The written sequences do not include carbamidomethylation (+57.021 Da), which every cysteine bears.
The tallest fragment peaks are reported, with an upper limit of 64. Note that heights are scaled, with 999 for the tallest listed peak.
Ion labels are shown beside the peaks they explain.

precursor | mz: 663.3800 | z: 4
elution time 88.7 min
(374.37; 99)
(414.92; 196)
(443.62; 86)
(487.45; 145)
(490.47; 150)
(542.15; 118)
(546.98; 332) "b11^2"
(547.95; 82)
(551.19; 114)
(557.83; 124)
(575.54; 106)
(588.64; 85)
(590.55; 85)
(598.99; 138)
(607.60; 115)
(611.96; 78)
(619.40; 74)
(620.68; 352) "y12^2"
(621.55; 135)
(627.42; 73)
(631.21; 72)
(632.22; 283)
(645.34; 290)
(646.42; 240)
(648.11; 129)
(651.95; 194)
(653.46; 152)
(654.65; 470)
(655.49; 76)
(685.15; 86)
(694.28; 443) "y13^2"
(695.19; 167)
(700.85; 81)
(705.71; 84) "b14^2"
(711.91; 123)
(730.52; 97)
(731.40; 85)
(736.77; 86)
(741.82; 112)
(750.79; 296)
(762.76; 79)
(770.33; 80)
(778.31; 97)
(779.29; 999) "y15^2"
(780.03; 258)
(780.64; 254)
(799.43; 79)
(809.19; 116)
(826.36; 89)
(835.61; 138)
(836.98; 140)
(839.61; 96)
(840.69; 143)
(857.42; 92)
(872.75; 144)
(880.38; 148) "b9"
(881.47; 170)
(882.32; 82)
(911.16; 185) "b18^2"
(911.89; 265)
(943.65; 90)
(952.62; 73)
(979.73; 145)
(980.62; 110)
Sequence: AVQQPDGLAVLGIFLKIGPASQ(deam)GLQK as its M+1 isotope
Certainty: possible
Alternative assignments: AVQQ(deam)PDGLAVLGIFLKIGPASQGLQK as its M+1 isotope (unlikely)
Observed mass: 2649.491 Da (M+1 peak)

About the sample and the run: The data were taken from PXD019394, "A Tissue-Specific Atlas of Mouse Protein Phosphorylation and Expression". Taxon: Mus musculus. Experimental condition: run type: fraction series; material: brain; extract: whole proteome, in-gel tryptic digest; fraction: 10. Proteins were digested with trypsin. Mass spectrometer: LTQ Orbitrap. Fragmentation method: CID. Fragment masses are of low resolution, good to about 0.5 m/z.